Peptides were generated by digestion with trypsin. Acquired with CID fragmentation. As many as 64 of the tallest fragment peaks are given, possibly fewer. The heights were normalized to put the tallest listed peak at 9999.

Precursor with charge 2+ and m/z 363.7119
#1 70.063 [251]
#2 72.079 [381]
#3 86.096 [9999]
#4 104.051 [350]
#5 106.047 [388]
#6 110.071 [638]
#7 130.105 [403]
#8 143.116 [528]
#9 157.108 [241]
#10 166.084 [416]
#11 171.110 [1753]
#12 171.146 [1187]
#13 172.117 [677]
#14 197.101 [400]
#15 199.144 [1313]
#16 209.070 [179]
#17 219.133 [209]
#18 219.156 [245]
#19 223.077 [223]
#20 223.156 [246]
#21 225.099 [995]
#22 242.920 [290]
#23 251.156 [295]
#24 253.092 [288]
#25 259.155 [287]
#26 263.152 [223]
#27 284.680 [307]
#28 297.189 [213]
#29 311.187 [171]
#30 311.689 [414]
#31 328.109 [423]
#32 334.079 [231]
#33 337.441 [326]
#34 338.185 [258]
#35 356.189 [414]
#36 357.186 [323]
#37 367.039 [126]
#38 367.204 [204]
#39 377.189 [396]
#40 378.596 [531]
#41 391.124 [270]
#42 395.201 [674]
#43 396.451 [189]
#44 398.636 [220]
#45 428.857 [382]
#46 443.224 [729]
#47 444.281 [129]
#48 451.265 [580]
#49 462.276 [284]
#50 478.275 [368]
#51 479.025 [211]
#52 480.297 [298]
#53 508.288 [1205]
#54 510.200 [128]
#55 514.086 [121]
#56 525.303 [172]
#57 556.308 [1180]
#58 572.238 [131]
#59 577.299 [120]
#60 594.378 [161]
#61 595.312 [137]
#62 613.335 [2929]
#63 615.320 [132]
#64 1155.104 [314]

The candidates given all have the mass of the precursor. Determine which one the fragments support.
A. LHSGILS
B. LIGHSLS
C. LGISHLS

Answer: C

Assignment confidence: 99%
Interpreted peaks: {"imm L/I": 86.096, "imm H": 110.071, "a2": 143.116, "b2": 171.110, "int SH-CO": 197.101, "y2": 219.133, "int SH": 225.099, "b6(2+)": 311.187, "y3-H2O": 338.185, "y3": 356.189, "int GISH": 395.201, "y4": 443.224, "int ISHL": 451.265, "b5": 508.288, "y5": 556.308, "y6-H2O": 595.312, "y6": 613.335}